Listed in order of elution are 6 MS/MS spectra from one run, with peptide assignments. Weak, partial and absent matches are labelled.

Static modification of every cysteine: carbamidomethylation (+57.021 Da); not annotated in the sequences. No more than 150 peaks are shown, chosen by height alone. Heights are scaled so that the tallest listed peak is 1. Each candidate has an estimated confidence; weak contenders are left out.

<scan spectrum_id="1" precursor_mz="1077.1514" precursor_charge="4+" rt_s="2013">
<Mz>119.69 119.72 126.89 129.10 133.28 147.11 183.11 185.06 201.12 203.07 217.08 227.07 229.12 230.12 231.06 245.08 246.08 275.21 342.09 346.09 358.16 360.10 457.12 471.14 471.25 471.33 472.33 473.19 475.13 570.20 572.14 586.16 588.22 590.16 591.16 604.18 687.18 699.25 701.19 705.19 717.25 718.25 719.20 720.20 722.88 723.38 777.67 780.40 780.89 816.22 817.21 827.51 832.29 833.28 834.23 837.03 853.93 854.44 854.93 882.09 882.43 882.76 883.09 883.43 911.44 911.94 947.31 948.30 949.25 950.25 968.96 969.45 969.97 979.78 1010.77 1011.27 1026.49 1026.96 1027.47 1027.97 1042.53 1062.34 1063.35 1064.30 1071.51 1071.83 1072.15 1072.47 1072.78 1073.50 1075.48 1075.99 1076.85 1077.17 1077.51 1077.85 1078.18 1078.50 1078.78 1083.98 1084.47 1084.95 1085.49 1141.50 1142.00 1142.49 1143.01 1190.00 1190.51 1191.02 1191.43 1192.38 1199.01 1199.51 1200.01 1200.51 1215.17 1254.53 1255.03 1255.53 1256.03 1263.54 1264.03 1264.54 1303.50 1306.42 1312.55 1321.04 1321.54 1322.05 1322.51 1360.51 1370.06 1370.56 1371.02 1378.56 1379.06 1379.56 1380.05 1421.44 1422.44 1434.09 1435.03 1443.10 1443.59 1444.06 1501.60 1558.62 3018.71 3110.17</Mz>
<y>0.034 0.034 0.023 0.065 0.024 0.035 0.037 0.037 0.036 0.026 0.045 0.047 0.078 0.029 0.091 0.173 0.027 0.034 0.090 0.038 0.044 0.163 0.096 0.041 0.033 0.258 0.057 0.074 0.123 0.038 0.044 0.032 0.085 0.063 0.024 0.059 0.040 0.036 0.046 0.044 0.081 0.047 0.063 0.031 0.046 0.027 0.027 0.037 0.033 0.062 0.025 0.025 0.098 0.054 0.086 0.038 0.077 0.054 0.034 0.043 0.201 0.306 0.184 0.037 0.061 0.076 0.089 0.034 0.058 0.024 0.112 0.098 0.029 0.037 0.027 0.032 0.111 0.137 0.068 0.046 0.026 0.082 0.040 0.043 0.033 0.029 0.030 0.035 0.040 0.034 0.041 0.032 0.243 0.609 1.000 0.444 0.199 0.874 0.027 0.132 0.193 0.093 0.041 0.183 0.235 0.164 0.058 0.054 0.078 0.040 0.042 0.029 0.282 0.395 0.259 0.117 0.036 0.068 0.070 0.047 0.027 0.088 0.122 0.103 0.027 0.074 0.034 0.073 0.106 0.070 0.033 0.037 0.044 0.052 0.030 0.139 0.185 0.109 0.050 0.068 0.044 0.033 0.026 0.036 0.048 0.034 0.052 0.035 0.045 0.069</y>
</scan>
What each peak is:
- y(1)+, 147.11
- y(2)+, 275.21
- y(4)+, 471.33
- y(12)++, 722.88
- y(13)++, 780.40
- y(14)++, 853.93
- y(15)++, 911.44
- y(16)++, 968.96
- y(18)++, 1083.98
- y(19)++, 1141.50
- y(20)++, 1199.01
- y(21)++, 1263.54
- y(22)++, 1321.04
- y(23)++, 1378.56
- b(2)+, 229.12
- b(3)+, 358.16
- b(4)+, 473.19
- b(5)+, 588.22
- b(6)+, 717.25
- b(7)+, 832.29
- b(8)+, 947.31
- b(9)+, 1062.34
- b(11)+, 1306.42
- b(12)+, 1421.44
- y(1)-H2O+, 129.10
- y(18)-NH3++, 1075.48
- y(20)-H2O++, 1190.00
- y(21)-H2O++, 1254.53
- y(22)-NH3++, 1312.55
- y(23)-NH3++, 1370.06
- b(5)-H2O+, 570.20
- b(6)-H2O+, 699.25
- a(2)+, 201.12
- internal DD-CO, 203.07
- internal DE-CO, 217.08
- internal DE-H2O, 227.07
- internal DD, 231.06
- internal DE, 245.08
- internal DED-H2O, 342.09
- internal DDD, 346.09
- internal DED, 360.10
- internal DEDD, 475.13
- b(2)+ isotope, 230.12
- internal DE isotope, 246.08
- y(4)+ isotope, 472.33
- b(6)+ isotope, 718.25
- y(12)++ isotope, 723.38
- y(13)++ isotope, 780.89
- y(14)++ isotope, 854.44
- y(15)++ isotope, 911.94
- y(18)-NH3++ isotope, 1075.99
- y(18)++ isotope, 1084.47
- y(19)++ isotope, 1142.00
- y(20)-H2O++ isotope, 1190.51
- y(20)++ isotope, 1199.51
- y(20)++ 2nd isotope, 1200.01
- y(20)++ 3rd isotope, 1200.51
- y(21)-H2O++ isotope, 1255.03
- y(21)-H2O++ 2nd isotope, 1255.53
- y(21)-H2O++ 3rd isotope, 1256.03
- y(21)++ isotope, 1264.03
- y(21)++ 2nd isotope, 1264.54
- y(22)++ isotope, 1321.54
- y(22)++ 2nd isotope, 1322.05
- y(23)-NH3++ isotope, 1370.56
- y(23)++ isotope, 1379.06
- y(23)++ 2nd isotope, 1379.56
- y(23)++ 3rd isotope, 1380.05
- b(12)+ isotope, 1422.44
Candidate: LDEDDEDDDEDDEDDEDDDDDDFDEEETEEKVPVKK
Est. probability: 99%
Elemental formula: C170H245N39O92 | Backbone bonds with an ion: 24 of 35 | Order not fixed by the main ion series: L1-D2, E10-D11, E25-V32, P33-V34

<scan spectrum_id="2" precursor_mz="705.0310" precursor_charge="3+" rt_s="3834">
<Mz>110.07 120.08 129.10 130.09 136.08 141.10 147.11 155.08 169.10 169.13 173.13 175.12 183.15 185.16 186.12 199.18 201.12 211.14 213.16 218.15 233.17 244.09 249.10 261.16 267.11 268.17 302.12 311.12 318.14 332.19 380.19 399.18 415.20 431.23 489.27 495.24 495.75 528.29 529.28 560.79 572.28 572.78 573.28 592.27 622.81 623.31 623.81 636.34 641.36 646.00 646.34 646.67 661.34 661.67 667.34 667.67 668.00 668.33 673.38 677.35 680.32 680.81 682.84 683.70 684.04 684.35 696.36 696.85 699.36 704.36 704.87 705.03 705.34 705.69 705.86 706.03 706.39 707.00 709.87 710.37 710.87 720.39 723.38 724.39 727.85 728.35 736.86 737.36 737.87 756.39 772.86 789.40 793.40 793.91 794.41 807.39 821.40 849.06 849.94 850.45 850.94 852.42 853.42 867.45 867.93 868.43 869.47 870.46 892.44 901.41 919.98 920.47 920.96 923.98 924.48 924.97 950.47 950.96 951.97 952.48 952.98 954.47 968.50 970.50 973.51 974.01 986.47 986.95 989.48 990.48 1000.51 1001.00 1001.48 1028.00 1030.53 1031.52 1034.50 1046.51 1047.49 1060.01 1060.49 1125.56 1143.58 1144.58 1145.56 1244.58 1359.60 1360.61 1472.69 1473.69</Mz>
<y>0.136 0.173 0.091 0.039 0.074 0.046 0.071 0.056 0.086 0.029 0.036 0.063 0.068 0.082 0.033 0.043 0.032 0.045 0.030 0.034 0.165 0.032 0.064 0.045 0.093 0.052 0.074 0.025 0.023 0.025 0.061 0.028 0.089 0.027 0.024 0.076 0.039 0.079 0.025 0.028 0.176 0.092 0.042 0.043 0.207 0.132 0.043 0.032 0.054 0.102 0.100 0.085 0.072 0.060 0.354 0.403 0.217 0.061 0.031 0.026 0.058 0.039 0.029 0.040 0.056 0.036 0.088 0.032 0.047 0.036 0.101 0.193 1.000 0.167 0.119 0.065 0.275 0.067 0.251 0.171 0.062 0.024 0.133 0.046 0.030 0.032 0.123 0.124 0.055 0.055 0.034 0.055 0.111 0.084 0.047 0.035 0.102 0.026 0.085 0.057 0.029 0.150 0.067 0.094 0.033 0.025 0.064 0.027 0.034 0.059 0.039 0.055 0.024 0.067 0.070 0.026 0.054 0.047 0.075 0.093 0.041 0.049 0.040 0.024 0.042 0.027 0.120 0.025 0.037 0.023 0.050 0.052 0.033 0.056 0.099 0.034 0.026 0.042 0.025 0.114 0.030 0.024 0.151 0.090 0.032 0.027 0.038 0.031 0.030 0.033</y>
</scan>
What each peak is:
- y(1)+, 175.12
- y(4)+, 489.27
- y(5)+, 636.34
- y(6)+, 723.38
- y(7)+, 852.42
- y(8)+, 989.48
- y(8)++, 495.24
- y(9)+, 1046.51
- y(10)++, 572.28
- y(11)++, 622.81
- y(12)++, 680.32
- y(13)+, 1472.69
- y(13)++, 736.86
- y(14)++, 793.40
- y(15)++, 849.94
- y(17)++, 951.97
- y(18)++, 1000.51
- y(18)+++, 667.34
- b(2)+, 211.14
- b(3)+, 268.17
- b(4)+, 415.20
- b(5)+, 528.29
- b(6)+, 641.36
- b(8)+, 869.47
- y(10)-H2O+, 1125.56
- y(13)-H2O++, 727.85
- y(13)-NH3++, 728.35
- y(18)-CH4SO++, 968.50
- a(2)+, 183.15
- precursor-CH4SO+++, 683.70
- precursor-NH3+++, 699.36
- precursor+++, 705.03
- internal PGM[Oxidation], 302.12
- imm H, 110.07
- imm F, 120.08
- y(8)++ isotope, 495.75
- y(10)++ isotope, 572.78
- y(10)++ 2nd isotope, 573.28
- y(11)++ isotope, 623.31
- y(11)++ 2nd isotope, 623.81
- y(18)+++ isotope, 667.67
- y(18)+++ 2nd isotope, 668.00
- y(18)+++ 3rd isotope, 668.33
- y(6)+ isotope, 724.39
- y(13)++ isotope, 737.36
- y(13)++ 2nd isotope, 737.87
- y(14)++ isotope, 793.91
- y(14)++ 2nd isotope, 794.41
- y(15)++ isotope, 850.45
- y(7)+ isotope, 853.42
- y(17)++ isotope, 952.48
- y(17)++ 2nd isotope, 952.98
- y(8)+ isotope, 990.48
- y(18)++ isotope, 1001.00
- y(13)+ isotope, 1473.69
Candidate: IPGM[Oxidation]LIIDTPGHESFSNLR
Est. probability: 99%
Elemental formula: C93H149N25O29S | Backbone bonds with an ion: 16 of 18 | Order not fixed by the main ion series: S16-L18

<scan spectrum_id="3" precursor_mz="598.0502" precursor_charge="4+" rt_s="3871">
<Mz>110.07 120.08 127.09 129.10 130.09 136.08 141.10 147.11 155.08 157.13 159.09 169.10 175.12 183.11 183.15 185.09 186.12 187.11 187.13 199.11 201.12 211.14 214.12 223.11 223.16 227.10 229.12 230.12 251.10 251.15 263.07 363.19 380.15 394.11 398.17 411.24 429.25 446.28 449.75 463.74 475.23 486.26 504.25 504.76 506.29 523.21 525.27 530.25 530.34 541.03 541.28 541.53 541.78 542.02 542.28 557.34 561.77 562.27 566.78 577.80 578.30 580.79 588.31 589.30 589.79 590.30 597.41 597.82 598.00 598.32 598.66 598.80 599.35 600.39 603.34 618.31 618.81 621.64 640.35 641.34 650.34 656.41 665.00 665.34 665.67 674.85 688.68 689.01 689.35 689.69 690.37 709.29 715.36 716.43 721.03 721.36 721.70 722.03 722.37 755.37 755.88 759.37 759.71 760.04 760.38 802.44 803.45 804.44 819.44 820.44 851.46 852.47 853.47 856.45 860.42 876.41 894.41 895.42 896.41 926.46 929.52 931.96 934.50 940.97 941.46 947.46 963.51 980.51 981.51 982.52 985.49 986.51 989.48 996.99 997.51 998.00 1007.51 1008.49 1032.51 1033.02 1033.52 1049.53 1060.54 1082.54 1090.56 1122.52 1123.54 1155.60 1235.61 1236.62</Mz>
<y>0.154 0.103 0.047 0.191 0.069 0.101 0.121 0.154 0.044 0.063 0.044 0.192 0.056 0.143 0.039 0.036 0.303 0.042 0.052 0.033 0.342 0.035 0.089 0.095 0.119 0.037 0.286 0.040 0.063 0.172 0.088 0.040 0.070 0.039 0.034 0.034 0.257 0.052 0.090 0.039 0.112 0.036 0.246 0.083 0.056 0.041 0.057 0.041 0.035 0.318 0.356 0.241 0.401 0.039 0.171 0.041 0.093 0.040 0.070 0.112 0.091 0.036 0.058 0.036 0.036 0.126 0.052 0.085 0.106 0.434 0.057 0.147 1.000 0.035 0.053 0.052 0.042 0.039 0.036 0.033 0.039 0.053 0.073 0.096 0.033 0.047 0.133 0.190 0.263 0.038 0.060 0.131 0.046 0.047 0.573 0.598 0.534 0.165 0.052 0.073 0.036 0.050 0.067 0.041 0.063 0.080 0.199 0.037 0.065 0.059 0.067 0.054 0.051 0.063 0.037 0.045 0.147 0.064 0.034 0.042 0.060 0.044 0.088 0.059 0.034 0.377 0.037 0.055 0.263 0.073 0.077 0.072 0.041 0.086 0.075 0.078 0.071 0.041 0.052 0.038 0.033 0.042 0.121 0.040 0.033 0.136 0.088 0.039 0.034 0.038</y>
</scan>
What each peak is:
- y(1)+, 147.11
- y(3)+, 363.19
- y(4)+, 523.21
- y(5)+, 709.29
- y(7)+, 894.41
- y(8)+, 1007.51
- y(8)++, 504.25
- y(9)+, 1122.52
- y(9)++, 561.77
- y(10)+, 1235.61
- y(10)++, 618.31
- y(11)++, 674.85
- y(14)++, 876.41
- y(16)++, 996.99
- y(16)+++, 665.00
- y(17)++, 1032.51
- y(17)+++, 688.68
- y(18)+++, 721.03
- y(18)++++, 541.03
- y(19)+++, 759.37
- b(2)+, 229.12
- b(10)++, 577.80
- y(1)-H2O+, 129.10
- y(1)-NH3+, 130.09
- y(8)-H2O+, 989.48
- y(15)-NH3++, 931.96
- a(2)+, 201.12
- internal PALQD, 525.27
- imm W, 159.09
- b(2)+ isotope, 230.12
- y(8)++ isotope, 504.76
- y(18)++++ isotope, 541.28
- y(18)++++ 2nd isotope, 541.53
- y(18)++++ 3rd isotope, 541.78
- y(9)++ isotope, 562.27
- b(10)++ isotope, 578.30
- y(10)++ isotope, 618.81
- y(16)+++ isotope, 665.34
- y(16)+++ 2nd isotope, 665.67
- y(17)+++ isotope, 689.01
- y(18)+++ isotope, 721.36
- y(18)+++ 2nd isotope, 721.70
- y(18)+++ 3rd isotope, 722.03
- y(19)+++ isotope, 759.71
- y(19)+++ 2nd isotope, 760.04
- y(19)+++ 3rd isotope, 760.38
- y(17)++ isotope, 1033.02
- y(17)++ 2nd isotope, 1033.52
- y(10)+ isotope, 1236.62
Candidate: LDPALQDKCLIDLGKWCSEK
Est. probability: 90%
Elemental formula: C104H169N27O33S2 | Backbone bonds with an ion: 14 of 19 | Order not fixed by the main ion series: L5-Q6, D7-C9, G14-K15, S18-E19

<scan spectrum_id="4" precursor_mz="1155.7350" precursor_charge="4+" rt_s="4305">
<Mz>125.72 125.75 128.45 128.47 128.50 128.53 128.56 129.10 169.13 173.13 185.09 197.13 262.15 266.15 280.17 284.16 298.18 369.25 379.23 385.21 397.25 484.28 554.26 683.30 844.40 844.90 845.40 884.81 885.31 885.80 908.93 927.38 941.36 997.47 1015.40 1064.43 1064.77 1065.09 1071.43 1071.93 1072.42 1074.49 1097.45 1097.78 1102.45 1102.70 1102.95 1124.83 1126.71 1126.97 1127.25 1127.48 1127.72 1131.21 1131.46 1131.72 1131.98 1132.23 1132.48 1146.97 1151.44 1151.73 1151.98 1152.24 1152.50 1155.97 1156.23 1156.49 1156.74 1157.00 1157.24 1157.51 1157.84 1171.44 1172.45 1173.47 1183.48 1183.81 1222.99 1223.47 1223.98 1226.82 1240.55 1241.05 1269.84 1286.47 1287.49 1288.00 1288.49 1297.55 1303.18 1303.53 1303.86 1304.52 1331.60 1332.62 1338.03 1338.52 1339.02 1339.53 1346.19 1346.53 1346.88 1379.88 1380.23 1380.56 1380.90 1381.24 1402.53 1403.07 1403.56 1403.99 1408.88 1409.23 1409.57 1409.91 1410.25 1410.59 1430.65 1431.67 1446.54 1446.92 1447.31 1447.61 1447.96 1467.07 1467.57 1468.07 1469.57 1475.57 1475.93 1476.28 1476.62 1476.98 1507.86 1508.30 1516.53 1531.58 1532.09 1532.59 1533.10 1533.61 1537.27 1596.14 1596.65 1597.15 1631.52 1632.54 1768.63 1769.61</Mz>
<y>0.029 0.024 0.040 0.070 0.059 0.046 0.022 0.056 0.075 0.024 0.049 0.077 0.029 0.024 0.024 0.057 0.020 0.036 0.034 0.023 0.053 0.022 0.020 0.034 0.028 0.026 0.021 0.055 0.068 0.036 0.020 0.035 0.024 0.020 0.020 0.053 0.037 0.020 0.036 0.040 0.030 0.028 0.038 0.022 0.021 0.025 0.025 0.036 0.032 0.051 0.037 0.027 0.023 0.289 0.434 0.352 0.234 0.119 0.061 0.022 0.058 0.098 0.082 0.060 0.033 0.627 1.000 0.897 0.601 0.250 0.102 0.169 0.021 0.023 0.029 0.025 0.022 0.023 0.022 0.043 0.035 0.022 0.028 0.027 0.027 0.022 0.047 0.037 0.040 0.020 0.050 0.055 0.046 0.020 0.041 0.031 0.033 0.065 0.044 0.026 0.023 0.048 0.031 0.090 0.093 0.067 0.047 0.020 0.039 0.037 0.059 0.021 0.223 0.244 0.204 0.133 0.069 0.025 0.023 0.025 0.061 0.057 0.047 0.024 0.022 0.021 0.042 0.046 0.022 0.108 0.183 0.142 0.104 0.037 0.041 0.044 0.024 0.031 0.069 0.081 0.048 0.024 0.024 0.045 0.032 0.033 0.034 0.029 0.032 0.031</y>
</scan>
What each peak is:
- y(2)+, 262.15
- y(4)+, 554.26
- y(5)+, 683.30
- y(7)+, 927.38
- y(9)+, 1171.44
- y(10)+, 1286.47
- y(12)+, 1516.53
- y(13)+, 1631.52
- y(14)+, 1768.63
- y(14)++, 884.81
- y(15)++, 941.36
- y(17)++, 1071.43
- y(19)++, 1172.45
- y(20)++, 1222.99
- y(21)++, 1287.49
- y(22)++, 1338.03
- y(23)++, 1402.53
- y(24)++, 1467.07
- y(25)++, 1531.58
- b(2)+, 197.13
- b(3)+, 284.16
- b(4)+, 397.25
- b(5)+, 484.28
- b(12)+, 1331.60
- b(13)+, 1430.65
- b(15)++, 844.40
- b(16)++, 908.93
- b(3)-H2O+, 266.15
- b(4)-H2O+, 379.23
- a(2)+, 169.13
- a(4)+, 369.25
- internal PSI-H2O, 280.17
- internal PSI, 298.18
- internal PSIS, 385.21
- b(15)++ isotope, 844.90
- b(15)++ 2nd isotope, 845.40
- y(14)++ isotope, 885.31
- y(17)++ isotope, 1071.93
- y(17)++ 2nd isotope, 1072.42
- y(22)++ isotope, 1338.52
- y(22)++ 2nd isotope, 1339.02
- y(22)++ 3rd isotope, 1339.53
- y(24)++ isotope, 1467.57
- y(24)++ 2nd isotope, 1468.07
- y(25)++ isotope, 1532.09
- y(25)++ 2nd isotope, 1532.59
- y(25)++ 3rd isotope, 1533.10
- y(13)+ isotope, 1632.54
Candidate: VPSISTETEEEEVKEEETETSDLFLHDDDDEDEDEYESR
Est. probability: 99%
Elemental formula: C190H283N45O89 | Backbone bonds with an ion: 24 of 38 | Order not fixed by the main ion series: V1-P2, T6-E12, S21-D22, L23-F24, E31-D32, E33-D34, Y36-E37, S38-R39

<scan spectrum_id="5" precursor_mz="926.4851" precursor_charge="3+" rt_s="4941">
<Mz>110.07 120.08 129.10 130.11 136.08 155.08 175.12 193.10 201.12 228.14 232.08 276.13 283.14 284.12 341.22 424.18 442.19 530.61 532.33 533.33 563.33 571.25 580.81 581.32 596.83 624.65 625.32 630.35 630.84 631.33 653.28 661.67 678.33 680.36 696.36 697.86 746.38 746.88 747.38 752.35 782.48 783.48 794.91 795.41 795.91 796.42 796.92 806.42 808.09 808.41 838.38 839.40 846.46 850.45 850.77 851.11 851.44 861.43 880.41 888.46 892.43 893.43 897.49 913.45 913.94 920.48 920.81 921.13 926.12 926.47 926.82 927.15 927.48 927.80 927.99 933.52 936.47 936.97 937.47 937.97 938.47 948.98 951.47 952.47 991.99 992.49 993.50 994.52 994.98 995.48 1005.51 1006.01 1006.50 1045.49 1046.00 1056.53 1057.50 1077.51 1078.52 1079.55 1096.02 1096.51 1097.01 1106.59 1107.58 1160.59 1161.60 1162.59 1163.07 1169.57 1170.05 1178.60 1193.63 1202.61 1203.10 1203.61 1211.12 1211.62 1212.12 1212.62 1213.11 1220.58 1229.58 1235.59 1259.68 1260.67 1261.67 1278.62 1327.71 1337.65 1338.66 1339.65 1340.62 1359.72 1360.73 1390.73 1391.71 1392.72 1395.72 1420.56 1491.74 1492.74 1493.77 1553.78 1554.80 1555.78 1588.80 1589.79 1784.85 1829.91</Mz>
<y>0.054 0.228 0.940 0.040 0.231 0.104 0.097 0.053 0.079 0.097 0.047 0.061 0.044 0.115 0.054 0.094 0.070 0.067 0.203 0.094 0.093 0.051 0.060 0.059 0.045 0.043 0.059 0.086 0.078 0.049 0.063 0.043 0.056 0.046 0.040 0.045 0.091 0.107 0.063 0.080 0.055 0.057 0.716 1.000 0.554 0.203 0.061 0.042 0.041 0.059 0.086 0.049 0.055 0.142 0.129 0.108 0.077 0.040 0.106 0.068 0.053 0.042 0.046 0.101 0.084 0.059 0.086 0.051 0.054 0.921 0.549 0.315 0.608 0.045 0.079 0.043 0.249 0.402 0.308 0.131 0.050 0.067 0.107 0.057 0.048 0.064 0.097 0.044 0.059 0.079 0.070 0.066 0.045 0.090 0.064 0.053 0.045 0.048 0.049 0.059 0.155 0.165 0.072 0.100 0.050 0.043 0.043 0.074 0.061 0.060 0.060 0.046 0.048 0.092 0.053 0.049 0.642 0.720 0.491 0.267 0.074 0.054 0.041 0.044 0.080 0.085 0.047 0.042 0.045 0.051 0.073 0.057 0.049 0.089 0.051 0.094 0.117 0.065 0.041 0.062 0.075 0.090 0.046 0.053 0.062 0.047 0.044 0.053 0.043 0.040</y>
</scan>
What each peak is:
- y(1)+, 175.12
- y(5)+, 563.33
- y(7)+, 838.38
- y(8)+, 951.47
- y(9)+, 1079.55
- y(10)++, 596.83
- y(15)++, 892.43
- y(16)++, 948.98
- y(17)++, 1005.51
- y(20)++, 1162.59
- y(21)++, 1211.12
- y(22)+++, 850.45
- y(21)-NH3++, 1202.61
- a(2)+, 201.12
- precursor-H2O+++, 920.48
- imm F, 120.08
- precursor-H2O+++ isotope, 920.81
- y(17)++ isotope, 1006.01
- y(17)++ 2nd isotope, 1006.50
- y(21)-NH3++ isotope, 1203.10
- y(21)-NH3++ 2nd isotope, 1203.61
- y(21)++ isotope, 1211.62
- y(21)++ 2nd isotope, 1212.12
- y(21)++ 3rd isotope, 1212.62
Candidate: DLKPSNLLLNTTCDLKICDFGLAR
Est. probability: 45%
Alternatives: DLKPSNLLINTTCDLKICDFGLAR (45%)
Leucine and isoleucine cannot be told apart here.

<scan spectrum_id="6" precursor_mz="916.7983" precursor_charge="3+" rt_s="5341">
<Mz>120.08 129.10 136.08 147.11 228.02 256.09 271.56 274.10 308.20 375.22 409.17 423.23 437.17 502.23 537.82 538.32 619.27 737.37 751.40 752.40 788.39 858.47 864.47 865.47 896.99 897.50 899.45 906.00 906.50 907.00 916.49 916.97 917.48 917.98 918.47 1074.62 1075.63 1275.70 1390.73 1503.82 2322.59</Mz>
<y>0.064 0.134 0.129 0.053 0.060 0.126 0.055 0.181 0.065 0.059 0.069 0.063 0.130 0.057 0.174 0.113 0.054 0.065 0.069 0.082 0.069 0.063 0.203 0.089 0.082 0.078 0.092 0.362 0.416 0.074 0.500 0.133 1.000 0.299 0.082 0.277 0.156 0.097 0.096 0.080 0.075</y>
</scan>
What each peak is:
- y(1)+, 147.11
- y(3)+, 375.22
- y(6)+, 751.40
- y(7)+, 864.47
- y(9)+, 1074.62
- y(9)++, 537.82
- y(12)+, 1275.70
- y(13)+, 1390.73
- y(14)+, 1503.82
- y(14)++, 752.40
- y(17)++, 906.00
- b(3)+, 274.10
- b(4)+, 437.17
- y(1)-H2O+, 129.10
- y(17)-H2O++, 896.99
- b(3)-H2O+, 256.09
- b(6)-H2O+, 619.27
- a(4)+, 409.17
- internal PPI, 308.20
- internal VTWD, 502.23
- imm Y, 136.08
- y(9)++ isotope, 538.32
- y(17)-H2O++ isotope, 897.50
- y(17)++ isotope, 906.50
- y(17)++ 2nd isotope, 907.00
- y(9)+ isotope, 1075.63
Candidate: DSAYVTWDPPIIDGGSPIINYVVEK
Est. probability: 90%
Elemental formula: C127H190N28O40 | Backbone bonds with an ion: 11 of 24 | Order not fixed by the main ion series: D1-A3, V5-D8, P9-I11, G14-S16, P17-I18, N20-V22, V23-E24

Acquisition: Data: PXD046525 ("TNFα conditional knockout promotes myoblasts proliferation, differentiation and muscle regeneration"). The sample was obtained from Mus musculus. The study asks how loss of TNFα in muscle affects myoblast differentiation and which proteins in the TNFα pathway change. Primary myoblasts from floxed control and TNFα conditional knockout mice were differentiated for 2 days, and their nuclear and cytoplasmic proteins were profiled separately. The sample: material: primary myoblasts; genotype: floxed control (Tnf flox); time: 2 days differentiation; extract: nuclear protein fraction. The protease used was trypsin. MS/MS on Orbitrap Exploris 480, fragmentation by HCD.